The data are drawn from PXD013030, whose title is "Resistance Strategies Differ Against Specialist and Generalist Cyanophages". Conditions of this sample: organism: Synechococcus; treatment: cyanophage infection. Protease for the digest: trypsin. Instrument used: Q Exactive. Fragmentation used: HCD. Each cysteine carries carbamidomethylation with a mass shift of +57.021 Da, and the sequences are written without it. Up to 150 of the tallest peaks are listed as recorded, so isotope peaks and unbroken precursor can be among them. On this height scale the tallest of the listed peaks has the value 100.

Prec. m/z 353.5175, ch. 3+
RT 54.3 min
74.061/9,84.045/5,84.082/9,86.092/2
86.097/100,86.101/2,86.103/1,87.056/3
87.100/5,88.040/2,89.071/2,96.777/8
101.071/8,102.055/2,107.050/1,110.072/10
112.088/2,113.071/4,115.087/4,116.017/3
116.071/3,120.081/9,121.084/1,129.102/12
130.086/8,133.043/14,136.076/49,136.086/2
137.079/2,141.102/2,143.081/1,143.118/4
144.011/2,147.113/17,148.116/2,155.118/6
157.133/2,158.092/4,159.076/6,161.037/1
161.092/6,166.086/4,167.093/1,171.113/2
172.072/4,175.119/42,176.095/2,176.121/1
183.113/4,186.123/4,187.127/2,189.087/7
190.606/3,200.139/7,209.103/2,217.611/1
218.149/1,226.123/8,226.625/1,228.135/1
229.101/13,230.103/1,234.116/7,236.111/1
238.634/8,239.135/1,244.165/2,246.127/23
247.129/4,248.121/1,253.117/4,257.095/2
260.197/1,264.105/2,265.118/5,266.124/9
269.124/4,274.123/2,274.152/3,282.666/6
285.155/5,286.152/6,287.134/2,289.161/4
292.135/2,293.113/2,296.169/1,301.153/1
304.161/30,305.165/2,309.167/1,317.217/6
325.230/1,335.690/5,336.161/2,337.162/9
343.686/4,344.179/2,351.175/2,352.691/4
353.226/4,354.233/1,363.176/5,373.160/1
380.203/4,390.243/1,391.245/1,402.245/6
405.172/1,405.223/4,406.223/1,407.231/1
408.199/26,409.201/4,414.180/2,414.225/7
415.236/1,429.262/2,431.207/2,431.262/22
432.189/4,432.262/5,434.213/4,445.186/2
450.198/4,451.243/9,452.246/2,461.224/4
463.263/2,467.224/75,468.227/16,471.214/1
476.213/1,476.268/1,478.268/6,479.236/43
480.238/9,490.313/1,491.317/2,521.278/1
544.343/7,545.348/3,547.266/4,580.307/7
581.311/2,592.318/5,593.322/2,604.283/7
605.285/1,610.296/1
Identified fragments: y1 (175.119); y2 (304.161); y3 (467.224); y3^2 (234.116); y4 (580.307); b3 (266.124); b4 (337.162); b5 (408.199); b6 (479.236); b7 (592.318); y1-NH3 (158.092); y2-H2O (286.152); y2-NH3 (287.134); y3-NH3 (450.198); b6-H2O (461.224); a2 (101.071); a4 (309.167); a5 (380.203); a6 (451.243); AA-CO internal (115.087); AA internal (143.081); HA internal (209.103); YE-CO internal (265.118); YE internal (293.113); HAAA internal (351.175); immonium E-H2O (84.045); immonium L/I (86.097); immonium E (102.055); immonium H (110.072); immonium R-NH3 (112.088); immonium Y (136.076); immonium Y M+1 (137.079); y1 M+1 (176.121); y2 M+1 (305.165); b5 M+1 (409.201); a6 M+1 (452.246); y3 M+1 (468.227); b6 M+1 (480.238); y4 M+1 (581.311); b7 M+1 (593.322)
Leading candidate: AGHAAALYER (confidence 0.99)
Mods: none; Formula: C46H71N15O14; Calculated monoisotopic mass: 1057.5305 Da; Mass error: +0.2 ppm; Intensity explained: 54%; Bond coverage: 7 of 9; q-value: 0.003; Residues whose order the peaks leave open: A1-H3